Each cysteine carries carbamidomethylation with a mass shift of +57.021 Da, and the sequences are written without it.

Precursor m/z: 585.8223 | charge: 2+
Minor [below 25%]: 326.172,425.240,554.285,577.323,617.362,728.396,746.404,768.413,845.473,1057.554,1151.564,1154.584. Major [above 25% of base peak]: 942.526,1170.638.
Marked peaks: {"y4": 617.362, "y5 +E": 746.404, "y6 +V": 845.473, "y7 +P": 942.526, "y8 +D": 1057.554, "b3 +LDP": 326.172, "b4 +V": 425.240, "b5 +E": 554.285, "b6 +K(+86.04)": 768.413, "y5-H2O": 728.396, "prec": 1170.638}
Suggested sequence: LDPVEK(+86.04)IDR
Chance of being right: 0.90
Modifications: hydroxyisobutyrylation on K6; Molecular formula: C51H87N13O18; Theoretical neutral mass: 1169.6292 Da; Matched intensity: 98%; Bonds covered: 6 of 8; Species: Mus musculus; Stretches of unproven order: I7-R9

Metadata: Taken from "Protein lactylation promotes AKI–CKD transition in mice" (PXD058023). The sample is from Mus musculus. Sample details: material: kidney. Proteins were subjected to digestion with trypsin. Mass spectrometer: timsTOF Pro. Processing: isotope clusters collapsed and converted to charge 1; other peaks left as measured.